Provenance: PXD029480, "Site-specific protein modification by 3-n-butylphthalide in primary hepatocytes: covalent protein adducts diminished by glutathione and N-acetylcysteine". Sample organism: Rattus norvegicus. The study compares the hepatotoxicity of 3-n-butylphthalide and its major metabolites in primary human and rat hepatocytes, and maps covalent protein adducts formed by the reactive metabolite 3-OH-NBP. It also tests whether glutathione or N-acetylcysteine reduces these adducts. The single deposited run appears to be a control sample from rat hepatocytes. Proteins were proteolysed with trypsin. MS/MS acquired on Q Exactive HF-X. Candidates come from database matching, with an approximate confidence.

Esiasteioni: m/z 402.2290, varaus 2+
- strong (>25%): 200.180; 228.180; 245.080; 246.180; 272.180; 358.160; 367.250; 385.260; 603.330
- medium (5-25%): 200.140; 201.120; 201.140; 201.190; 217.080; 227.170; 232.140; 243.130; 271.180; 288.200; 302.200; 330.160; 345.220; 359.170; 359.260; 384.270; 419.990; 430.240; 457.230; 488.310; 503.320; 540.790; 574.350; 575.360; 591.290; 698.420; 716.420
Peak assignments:
- 201.120: b(2)
- 246.180: y(2)
- 358.160: LDE internal
- 359.260: y(3)
- 457.230: DEIV internal
- 488.310: y(4)
- 603.330: y(5)
- 698.420: y(6)-H2O
- 716.420: y(6)
Call: SLDEIVK, probability 95%
Modified residues: none | Molecular formula: C35H62N8O13 | Theoretical neutral mass: 802.4436 Da | Error: -0.2 ppm | Bond coverage: 5 of 6 | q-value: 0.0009 | Organism: Rattus norvegicus | Measured neutral mass: 802.443 Da | Order not fixed by the main ion series: V6-K7